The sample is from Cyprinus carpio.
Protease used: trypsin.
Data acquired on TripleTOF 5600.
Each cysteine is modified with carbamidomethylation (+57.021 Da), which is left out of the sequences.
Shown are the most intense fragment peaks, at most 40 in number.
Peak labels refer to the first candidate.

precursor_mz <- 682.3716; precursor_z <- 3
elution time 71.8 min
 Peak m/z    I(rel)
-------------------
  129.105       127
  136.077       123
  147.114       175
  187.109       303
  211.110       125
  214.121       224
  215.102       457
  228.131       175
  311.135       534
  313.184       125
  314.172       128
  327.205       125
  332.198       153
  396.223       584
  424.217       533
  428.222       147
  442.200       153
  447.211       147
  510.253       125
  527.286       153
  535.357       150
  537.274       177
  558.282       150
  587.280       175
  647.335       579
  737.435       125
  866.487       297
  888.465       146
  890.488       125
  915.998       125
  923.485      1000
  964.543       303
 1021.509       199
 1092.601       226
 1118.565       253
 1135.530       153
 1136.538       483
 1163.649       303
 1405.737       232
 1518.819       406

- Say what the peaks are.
  147.114 is y_1 +K | 535.357 is y_4 +KLF | 964.543 is y_8 | 1092.601 is y_9 +Q | 1163.649 is y_10 +A | 1405.737 is y_12 +NQ | 1518.819 is y_13 +L | 866.487 is y_15 2+ +NV | 915.998 is y_16 2+ +V | 215.102 is b_2 +DV | 314.172 is b_3 +V | 428.222 is b_4 +N | 527.286 is b_5 +V | 510.253 is b_5-NH3 | 187.109 is a_2 | 313.184 is VVN internal | 327.205 is NVL internal

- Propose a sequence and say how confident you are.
  DVVNVLNQAQLNSDKLFK (99%)

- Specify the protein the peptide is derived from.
  Serotransferrin (B3GPN3), residues 595 to 612.

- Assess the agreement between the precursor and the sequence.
  Computed m/z 682.3724, giving -1.1 ppm error.

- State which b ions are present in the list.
  b2, b3, b4 and b5.

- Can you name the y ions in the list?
  y1, y4, y8, y9, y10, y12, y13, y15 and y16.